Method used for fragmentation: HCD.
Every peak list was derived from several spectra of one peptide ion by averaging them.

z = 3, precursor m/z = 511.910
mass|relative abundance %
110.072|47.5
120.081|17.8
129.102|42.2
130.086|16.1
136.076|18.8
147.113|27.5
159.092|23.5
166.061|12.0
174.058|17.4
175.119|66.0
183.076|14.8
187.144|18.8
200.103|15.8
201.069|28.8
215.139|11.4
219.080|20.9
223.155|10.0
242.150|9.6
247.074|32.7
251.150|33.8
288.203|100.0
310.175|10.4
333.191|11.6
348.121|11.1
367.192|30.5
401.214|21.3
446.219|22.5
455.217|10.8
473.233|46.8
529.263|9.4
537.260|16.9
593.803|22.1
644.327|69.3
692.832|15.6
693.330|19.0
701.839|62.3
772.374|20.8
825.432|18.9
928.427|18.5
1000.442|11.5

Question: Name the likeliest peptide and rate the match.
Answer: MDTLQPDRC(+57.02)EIR [0.99]

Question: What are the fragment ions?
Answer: 175.12 is y1, 288.20 is y2, 367.19 is y5++, 473.23 is y7++, 537.26 is y8++, 593.80 is y9++, 644.33 is y10++, 701.84 is y11++, 247.07 is b2, 348.12 is b3, 928.43 is y7-NH3, 692.83 is y11-H2O++, 693.33 is y11-NH3++, 219.08 is a2, 187.14 is int(TL-CO), 215.14 is int(TL), 242.15 is int(LQ)

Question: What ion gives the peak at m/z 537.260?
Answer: Identity of m/z 537.260: y8++ - the last 8 residues (QPDRCEIR), charge 2+.

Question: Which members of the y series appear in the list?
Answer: y1, y2, y5, y7, y8, y9, y10 and y11.

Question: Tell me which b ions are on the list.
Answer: b2 and b3.